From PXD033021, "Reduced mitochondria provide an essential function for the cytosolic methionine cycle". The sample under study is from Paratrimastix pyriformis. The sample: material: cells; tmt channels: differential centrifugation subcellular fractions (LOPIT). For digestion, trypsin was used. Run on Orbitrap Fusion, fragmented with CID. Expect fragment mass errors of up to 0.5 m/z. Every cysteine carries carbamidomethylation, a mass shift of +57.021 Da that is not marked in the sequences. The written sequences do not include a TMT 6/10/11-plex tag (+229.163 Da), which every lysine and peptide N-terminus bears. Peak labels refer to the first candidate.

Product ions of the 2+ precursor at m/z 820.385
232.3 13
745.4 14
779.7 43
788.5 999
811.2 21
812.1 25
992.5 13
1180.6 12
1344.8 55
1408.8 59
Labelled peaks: y2 232.3, y9 992.5, b5 779.7, b9 1180.6, b11 1408.8, parent-H2O++ 811.2
Ranked matches:
1. AAM(+15.99)EMNGTEIDGR, good
Mods: oxidation on M3
Intensity explained: 13%
Backbone bonds with an ion: 4 of 12
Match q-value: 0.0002
Taxon: Paratrimastix pyriformis
Measured neutral mass: 1638.755 Da
Order taken from the database: A1-E4, N6-E9, I10-D11, G12-R13